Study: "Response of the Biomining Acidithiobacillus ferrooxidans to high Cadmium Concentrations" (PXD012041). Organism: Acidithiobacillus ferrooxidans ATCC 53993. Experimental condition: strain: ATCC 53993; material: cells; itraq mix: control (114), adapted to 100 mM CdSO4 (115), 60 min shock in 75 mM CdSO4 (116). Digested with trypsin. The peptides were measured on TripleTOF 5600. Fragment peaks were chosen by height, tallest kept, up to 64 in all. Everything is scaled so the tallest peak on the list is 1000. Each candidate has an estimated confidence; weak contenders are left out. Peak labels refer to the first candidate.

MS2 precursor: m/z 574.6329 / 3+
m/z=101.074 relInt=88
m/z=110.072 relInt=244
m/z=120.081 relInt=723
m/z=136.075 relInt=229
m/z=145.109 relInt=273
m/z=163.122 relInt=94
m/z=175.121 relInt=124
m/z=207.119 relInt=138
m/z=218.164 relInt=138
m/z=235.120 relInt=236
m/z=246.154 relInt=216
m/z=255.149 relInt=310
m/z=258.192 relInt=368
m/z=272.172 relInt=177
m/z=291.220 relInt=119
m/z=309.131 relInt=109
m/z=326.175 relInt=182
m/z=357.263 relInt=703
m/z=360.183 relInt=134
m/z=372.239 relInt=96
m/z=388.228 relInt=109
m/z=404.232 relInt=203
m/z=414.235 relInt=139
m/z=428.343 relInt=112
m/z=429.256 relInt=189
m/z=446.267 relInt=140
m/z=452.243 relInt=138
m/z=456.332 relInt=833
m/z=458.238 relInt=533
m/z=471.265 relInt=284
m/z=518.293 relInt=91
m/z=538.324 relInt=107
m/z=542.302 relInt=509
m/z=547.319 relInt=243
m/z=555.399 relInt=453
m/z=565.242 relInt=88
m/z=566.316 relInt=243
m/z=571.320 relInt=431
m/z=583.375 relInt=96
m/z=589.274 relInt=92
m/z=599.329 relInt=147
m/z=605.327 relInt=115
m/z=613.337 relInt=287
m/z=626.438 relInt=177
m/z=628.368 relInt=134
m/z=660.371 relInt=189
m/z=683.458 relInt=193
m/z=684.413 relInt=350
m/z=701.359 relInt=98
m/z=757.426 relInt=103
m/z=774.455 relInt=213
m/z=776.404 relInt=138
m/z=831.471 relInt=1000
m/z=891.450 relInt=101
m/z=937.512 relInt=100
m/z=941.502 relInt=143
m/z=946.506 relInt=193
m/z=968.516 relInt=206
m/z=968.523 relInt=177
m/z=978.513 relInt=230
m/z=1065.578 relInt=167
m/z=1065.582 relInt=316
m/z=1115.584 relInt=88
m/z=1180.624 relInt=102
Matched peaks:
ion	m/z
imm. F	120.081
imm. Y	136.075
cleaved tag	145.109
y1	175.121
a1	218.164
b1	246.154
y2-NH3	255.149
y2	272.172
b3	458.238
y5	471.265
y6	542.302
b4	571.320
y7	613.337
b5	684.413
y8	776.404
b6	831.471
b7	946.506
Peptide call: (itraq4)-TPDLLFDYAAGAAPR
ID confidence: 0.99
PTMs: an iTRAQ 4-plex tag on the N-terminus; Explained intensity: 40%; Bonds covered: 11 of 14; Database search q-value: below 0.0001; Protein match: N5-carboxyaminoimidazole ribonucleotide mutase (purE, A0A2W1KTR3); Location: 43-57; Species: Acidithiobacillus ferrooxidans; Measured neutral mass: 1720.877 Da; Residues whose order the peaks leave open: P2-D3, G11-A13